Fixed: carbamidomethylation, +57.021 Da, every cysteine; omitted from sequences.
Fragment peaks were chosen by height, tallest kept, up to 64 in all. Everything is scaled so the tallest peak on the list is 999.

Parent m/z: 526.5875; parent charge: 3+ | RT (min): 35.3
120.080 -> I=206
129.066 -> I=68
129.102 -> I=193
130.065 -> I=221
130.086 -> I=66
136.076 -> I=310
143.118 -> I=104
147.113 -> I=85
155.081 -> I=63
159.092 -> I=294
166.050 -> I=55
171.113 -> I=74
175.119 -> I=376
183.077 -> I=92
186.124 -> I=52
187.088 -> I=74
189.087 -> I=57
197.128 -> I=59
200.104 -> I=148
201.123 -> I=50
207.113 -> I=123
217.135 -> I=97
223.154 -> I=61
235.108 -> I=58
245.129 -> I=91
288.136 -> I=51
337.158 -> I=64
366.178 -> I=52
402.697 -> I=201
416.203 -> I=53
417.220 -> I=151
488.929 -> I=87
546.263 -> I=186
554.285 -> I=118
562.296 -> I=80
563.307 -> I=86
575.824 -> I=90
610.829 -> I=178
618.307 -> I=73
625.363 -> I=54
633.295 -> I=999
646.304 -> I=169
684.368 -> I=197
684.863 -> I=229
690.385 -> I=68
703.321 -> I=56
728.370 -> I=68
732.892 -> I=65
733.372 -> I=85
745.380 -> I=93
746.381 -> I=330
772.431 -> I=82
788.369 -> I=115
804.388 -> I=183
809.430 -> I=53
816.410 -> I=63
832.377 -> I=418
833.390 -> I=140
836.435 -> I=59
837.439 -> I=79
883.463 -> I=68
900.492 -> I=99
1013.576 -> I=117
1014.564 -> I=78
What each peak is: 129.066 -> b_2 | 159.092 -> imm W | 175.119 -> y_1 | 416.203 -> b_4 | 417.220 -> y_3 | 546.263 -> y_4 | 618.307 -> a_6 | 633.295 -> y_5 | 646.304 -> b_6 | 728.370 -> y_6-18 | 746.381 -> y_6 | 832.377 -> b_7
Likeliest peptide: AGMRETWLSENQR
ID confidence: high, 99%
Mass error: -0.6 ppm
Matched intensity: 37%
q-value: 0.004

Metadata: Proteins were subjected to digestion with trypsin. Instrument | Q Exactive HF.